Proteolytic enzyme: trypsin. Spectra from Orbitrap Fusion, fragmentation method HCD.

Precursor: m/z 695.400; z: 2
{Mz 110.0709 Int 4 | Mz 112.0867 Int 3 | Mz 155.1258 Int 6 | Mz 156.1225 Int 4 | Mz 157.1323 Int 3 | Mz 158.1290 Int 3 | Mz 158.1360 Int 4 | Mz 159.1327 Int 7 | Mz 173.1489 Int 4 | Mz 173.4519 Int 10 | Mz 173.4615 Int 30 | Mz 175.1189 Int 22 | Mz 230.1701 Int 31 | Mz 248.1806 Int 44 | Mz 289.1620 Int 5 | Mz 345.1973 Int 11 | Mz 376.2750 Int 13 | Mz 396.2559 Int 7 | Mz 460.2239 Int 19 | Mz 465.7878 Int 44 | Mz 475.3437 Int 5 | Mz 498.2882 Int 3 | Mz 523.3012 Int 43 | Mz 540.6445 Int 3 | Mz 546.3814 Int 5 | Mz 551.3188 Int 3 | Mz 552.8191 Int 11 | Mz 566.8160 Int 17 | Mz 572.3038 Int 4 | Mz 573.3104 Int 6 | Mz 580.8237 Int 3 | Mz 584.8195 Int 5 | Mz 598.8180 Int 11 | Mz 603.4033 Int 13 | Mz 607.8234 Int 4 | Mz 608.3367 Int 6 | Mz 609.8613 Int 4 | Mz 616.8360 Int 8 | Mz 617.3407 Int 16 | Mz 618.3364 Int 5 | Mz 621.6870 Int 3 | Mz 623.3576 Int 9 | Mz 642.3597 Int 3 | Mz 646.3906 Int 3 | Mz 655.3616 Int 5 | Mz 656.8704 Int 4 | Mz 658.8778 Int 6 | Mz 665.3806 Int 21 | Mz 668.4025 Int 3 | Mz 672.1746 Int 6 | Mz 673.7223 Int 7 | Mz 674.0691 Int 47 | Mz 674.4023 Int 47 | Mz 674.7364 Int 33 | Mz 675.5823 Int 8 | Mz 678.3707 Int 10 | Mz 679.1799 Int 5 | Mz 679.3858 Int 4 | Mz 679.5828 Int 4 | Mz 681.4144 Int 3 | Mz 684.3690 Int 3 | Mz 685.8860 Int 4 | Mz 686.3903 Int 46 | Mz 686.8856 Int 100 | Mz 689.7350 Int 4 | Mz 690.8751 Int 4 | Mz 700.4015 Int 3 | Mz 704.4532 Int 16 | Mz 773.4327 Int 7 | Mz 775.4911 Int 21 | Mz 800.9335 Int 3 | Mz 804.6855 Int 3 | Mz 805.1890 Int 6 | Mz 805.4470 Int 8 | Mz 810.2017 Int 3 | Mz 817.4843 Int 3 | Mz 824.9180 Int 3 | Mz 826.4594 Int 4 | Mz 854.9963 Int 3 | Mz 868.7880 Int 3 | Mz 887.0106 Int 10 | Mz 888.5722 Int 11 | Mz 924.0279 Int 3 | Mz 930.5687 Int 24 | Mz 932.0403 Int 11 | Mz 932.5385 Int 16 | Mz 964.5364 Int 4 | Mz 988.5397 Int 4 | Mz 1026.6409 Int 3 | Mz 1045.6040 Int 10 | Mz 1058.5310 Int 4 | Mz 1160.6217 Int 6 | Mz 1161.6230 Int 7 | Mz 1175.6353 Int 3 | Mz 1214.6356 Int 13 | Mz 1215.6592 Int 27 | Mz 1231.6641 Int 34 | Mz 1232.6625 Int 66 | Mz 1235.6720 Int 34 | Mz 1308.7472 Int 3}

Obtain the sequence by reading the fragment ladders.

Neutral mass 1388.785 Da (precursor m/z 695.400, 2+).

The y series is read from the C-terminus and starts from water plus a proton (19.018):
y1 175.1189: +156.1011 = R
y2 289.1620: +114.0431 = N
y? 573.3104: +284.1484 = a gap that could be Q + R
y? 930.5687: +357.2583 = K(+229.16)
y? 1045.6040: +115.0353 = D
Remainder from the last y ion to MH+: 344.19 = D with the terminal +229.16

b series, N-terminal end first, starting from the mass of a proton (1.007):
b1 345.1973: +344.1900 = D with the terminal +229.16
b2 460.2239: +115.0266 = D
b3 817.4843: +357.2604 = K(+229.16)
b5 988.5397: +171.0554 = a gap that could be G + N
Last b ion to whole peptide (MH+, less water): 383.24 = an unread stretch

From b 988.5397, y 289.1620 and the neutral mass: 113.10 = L/I

So far the sequence reads (tmt)-DDK(tmt){171.0554}LNR, with masses in place of the unread parts. Each L may be isoleucine.

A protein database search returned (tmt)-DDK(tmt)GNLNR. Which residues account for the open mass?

171.0554 Da is GN, whose residues add up to 171.064.
Its calculated mass is 1388.778 Da, and the precursor gives 1388.785.

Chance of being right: 0.99
Identified fragments: 112.0867 [imm. R-NH3], 175.1189 [y_1+], 230.1701 [whole tag], 289.1620 [y_2+], 345.1973 [b_1+], 460.2239 [b_2+], 465.7878 [y_6++], 523.3012 [y_7++], 551.3188 [b_6++], 573.3104 [y_5+], 608.3367 [b_7++], 686.3903 [p-H2O++], 686.8856 [p-NH3++], 817.4843 [b_3+], 930.5687 [y_6+], 988.5397 [b_5+], 1045.6040 [y_7+]